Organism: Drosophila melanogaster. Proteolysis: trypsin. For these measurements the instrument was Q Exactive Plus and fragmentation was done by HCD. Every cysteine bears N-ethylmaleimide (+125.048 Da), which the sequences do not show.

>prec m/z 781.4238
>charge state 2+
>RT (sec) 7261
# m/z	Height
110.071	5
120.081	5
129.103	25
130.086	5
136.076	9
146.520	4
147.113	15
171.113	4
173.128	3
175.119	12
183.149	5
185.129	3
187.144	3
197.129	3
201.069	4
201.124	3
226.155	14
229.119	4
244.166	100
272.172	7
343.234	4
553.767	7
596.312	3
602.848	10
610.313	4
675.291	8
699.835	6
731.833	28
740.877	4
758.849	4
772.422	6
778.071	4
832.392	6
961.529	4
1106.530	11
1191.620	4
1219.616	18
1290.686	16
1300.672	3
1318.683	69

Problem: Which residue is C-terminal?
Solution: That is lysine (K).

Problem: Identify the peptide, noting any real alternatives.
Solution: EVEPRPVACIVPK (99%)

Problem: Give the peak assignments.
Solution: y1 = 147.113, y2 = 244.166, y3 = 343.234, y10^2+ = 602.848, b2 = 229.119, b9 = 1106.530, b9^2+ = 553.767, b10 = 1219.616, b10^2+ = 610.313, b11 = 1318.683, y1-H2O = 129.103, y1-NH3 = 130.086, y2-H2O = 226.155, b11-H2O = 1300.672, a2 = 201.124, a10 = 1191.620, a11 = 1290.686, p-H2O^2+ = 772.422, internal VA = 171.113, internal PV = 197.129

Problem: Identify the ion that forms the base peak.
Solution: m/z 244.166 is identified as y2, representing the last 2 residues (PK), charge 1+.

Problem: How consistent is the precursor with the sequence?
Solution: From the calculated m/z, 781.4240, an error of -0.2 ppm follows.

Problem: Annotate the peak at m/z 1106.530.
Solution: m/z 1106.530 = b9; the first 9 residues (EVEPRPVAC), charge 1+.